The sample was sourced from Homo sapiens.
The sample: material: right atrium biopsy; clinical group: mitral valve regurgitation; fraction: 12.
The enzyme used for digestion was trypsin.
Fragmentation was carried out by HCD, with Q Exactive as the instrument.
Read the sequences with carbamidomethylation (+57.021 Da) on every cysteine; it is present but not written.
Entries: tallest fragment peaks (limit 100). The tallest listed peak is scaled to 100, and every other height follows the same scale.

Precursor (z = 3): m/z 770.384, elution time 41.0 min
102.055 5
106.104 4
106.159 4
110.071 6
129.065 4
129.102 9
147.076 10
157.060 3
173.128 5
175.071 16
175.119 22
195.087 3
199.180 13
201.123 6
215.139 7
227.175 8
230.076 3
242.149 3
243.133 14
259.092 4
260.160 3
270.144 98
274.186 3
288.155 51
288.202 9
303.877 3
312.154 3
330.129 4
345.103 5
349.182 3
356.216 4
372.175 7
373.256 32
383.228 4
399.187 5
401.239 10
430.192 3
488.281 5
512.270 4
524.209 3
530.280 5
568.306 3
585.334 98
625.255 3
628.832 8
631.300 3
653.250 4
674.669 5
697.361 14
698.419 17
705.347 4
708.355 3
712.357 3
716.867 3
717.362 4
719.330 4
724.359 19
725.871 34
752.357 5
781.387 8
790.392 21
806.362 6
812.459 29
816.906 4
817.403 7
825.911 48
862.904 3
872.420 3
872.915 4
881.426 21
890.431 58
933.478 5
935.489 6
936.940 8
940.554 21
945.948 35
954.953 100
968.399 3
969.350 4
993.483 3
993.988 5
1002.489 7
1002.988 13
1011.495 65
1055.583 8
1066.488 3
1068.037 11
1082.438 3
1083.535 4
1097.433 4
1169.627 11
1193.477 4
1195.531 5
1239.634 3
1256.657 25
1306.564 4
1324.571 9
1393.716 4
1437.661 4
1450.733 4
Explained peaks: 102.06 is imm E, 110.07 is imm H, 147.08 is a2, 157.06 is b2-H2O, 173.13 is int SL-CO, 175.07 is b2, 175.12 is y1, 195.09 is int GH, 199.18 is int LL-CO, 201.12 is int SL, 215.14 is int LE-CO, 227.18 is int LL, 230.08 is int ND, 243.13 is int LE, 259.09 is int EE, 260.16 is a3, 270.14 is b3-H2O, 274.19 is y2, 288.16 is b3, 312.15 is int PDV, 330.13 is int EEA, 356.22 is int LLE, 372.18 is int LEE, 373.26 is y3, 383.23 is b4-H2O, 401.24 is b4, 488.28 is y4, 512.27 is b5-H2O, 530.28 is b5, 568.31 is y5-NH3, 585.33 is y5, 628.83 is y11++, 674.67 is y18+++, 697.36 is y12++, 698.42 is y6, 712.36 is y19+++, 716.87 is y13-H2O++, 717.36 is y13-NH3++, 725.87 is y13++, 781.39 is y14-H2O++, 790.39 is y14++, 806.36 is b15++, 812.46 is y7, 816.91 is y15-H2O++, 817.40 is y15-NH3++, 825.91 is y15++, 862.90 is b16++, 881.43 is y16-H2O++, 890.43 is y16++, 940.55 is y8, 945.95 is y17-H2O++, 954.95 is y17++, 1002.49 is y18-H2O++, 1002.99 is y18-NH3++, 1011.50 is y18++, 1055.58 is y9, 1169.63 is y10, 1239.63 is y11-NH3, 1256.66 is y11, 1393.72 is y12, 1450.73 is y13
Proposed sequence: SSLLEEAEGHSNDKNIPDVVR
Confidence: 99%
Elemental formula: C96H157N29O37 | Calculated mass: 2308.1295 Da | Bond coverage: 19 of 20 | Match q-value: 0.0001 | Protein's organism: Homo sapiens